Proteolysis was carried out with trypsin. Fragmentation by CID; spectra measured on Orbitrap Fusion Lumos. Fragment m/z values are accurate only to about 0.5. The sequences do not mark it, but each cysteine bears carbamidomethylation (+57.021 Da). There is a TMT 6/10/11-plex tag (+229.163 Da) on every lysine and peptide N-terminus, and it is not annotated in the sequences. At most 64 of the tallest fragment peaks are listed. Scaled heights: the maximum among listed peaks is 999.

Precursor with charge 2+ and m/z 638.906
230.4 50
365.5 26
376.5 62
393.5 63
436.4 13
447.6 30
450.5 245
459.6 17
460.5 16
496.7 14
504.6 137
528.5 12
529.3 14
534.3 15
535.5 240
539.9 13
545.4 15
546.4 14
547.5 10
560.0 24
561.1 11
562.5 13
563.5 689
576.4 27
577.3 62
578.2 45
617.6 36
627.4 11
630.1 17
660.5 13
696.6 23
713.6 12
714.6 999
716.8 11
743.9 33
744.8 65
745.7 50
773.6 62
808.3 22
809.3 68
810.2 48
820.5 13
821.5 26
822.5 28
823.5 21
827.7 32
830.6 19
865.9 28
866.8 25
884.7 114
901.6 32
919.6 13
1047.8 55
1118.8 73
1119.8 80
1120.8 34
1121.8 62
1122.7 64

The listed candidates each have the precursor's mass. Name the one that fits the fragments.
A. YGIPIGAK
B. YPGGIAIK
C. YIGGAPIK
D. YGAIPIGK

The peptide is YGIPIGAK (A). The matched b and y ions number 14 for A, 7 for B, 6 for C and 7 for D.

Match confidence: 99%
Identified fragments: 376.5 is y1 | 447.6 is y2 | 504.6 is y3 | 617.6 is y4 | 714.6 is y5 | 827.7 is y6 | 884.7 is y7 | 393.5 is b1 | 450.5 is b2 | 563.5 is b3 | 660.5 is b4 | 773.6 is b5 | 901.6 is b7 | 696.6 is y5-H2O | 365.5 is a1 | 535.5 is a3